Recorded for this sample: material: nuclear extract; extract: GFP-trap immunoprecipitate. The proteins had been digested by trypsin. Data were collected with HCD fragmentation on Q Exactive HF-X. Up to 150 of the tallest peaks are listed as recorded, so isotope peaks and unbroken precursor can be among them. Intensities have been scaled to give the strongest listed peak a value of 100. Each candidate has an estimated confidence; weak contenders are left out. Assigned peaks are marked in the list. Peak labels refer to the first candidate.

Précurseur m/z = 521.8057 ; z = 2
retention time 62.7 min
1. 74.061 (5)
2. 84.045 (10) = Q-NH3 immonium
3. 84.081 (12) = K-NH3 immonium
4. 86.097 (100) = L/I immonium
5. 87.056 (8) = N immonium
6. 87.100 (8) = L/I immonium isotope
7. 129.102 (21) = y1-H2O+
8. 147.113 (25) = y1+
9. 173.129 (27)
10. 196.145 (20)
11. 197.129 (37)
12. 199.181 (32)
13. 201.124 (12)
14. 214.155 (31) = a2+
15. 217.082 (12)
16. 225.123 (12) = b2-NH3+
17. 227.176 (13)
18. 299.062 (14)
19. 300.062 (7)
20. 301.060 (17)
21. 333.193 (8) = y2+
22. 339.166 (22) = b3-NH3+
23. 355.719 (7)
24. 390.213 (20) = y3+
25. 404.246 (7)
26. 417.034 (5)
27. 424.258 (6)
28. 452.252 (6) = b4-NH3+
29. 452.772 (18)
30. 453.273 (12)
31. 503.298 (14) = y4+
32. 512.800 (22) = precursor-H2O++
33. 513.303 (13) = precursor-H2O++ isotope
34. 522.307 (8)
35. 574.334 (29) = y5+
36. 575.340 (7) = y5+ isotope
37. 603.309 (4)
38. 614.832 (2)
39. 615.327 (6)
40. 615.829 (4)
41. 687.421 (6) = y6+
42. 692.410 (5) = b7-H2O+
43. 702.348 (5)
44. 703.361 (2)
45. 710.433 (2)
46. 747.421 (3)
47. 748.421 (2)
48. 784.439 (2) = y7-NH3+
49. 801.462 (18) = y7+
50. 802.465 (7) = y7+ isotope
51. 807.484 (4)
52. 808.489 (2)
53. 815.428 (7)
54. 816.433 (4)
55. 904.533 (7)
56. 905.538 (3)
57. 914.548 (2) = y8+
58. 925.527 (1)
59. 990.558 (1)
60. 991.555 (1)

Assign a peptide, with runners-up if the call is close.
  QINIALGWK - 0.99

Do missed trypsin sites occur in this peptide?
Zero missed sites.

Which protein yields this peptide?
tRNA methyltransferase 10 homolog C (Trmt10c, Q3UFY8), residues 181 to 189.

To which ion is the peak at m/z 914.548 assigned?
Peak at m/z 914.548, assigned y8+: the last 8 residues (INIALGWK), charge 1+.